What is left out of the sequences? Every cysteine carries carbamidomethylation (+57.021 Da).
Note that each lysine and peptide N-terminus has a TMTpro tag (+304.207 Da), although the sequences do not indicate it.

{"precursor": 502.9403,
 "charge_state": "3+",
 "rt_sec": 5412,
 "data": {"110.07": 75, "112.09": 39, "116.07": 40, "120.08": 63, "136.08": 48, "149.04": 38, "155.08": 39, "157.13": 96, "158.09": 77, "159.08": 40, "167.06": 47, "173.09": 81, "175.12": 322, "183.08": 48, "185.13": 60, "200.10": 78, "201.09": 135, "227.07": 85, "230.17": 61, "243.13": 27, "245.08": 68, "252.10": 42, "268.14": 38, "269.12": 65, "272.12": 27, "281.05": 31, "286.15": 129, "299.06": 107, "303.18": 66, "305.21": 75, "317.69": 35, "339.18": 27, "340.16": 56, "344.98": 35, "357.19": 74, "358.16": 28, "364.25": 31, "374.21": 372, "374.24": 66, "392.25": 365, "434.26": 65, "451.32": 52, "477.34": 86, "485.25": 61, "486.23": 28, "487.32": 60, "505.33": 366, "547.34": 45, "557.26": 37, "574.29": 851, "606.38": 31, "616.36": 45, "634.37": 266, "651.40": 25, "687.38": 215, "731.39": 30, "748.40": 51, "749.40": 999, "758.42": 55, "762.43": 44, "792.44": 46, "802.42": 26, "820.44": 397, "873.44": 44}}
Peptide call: SLEDALAEAQR [almost certain, 99%]
PTMs: only the fixed ones; Molecular formula: C57[13C]7H108N16[15N]2O23; Monoisotopic mass: 1505.8010 Da; Cleavages seen: 9 of 10; From protein: Structural maintenance of chromosomes protein 2 (SMC2, O95347); Protein's organism: Homo sapiens
Fragment annotation: [(112.09, "imm. R-NH3"), (157.13, "int. AL-CO"), (158.09, "y1-NH3"), (173.09, "int. AE-CO"), (175.12, "y1"), (183.08, "int. AE-H2O"), (185.13, "int. AL"), (200.10, "int. AQ"), (201.09, "int. AE"), (227.07, "int. ED-H2O"), (243.13, "int. LE"), (245.08, "int. ED"), (272.12, "int. AEA"), (286.15, "y2-NH3"), (303.18, "y2"), (305.21, "cleaved tag"), (357.19, "y3-NH3"), (358.16, "int. LED"), (364.25, "a1"), (374.21, "y3"), (392.25, "b1"), (477.34, "a2"), (485.25, "y4-H2O"), (486.23, "y4-NH3"), (487.32, "b2-H2O"), (505.33, "b2"), (557.26, "y5-NH3"), (574.29, "y5"), (606.38, "a3"), (616.36, "b3-H2O"), (634.37, "b3"), (687.38, "y6"), (731.39, "b4-H2O"), (749.40, "b4"), (758.42, "y7"), (792.44, "a5"), (802.42, "b5-H2O"), (820.44, "b5"), (873.44, "y8")]

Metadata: The material is from Homo sapiens. Digested with trypsin. Spectra were recorded on Orbitrap Exploris 480 using HCD fragmentation.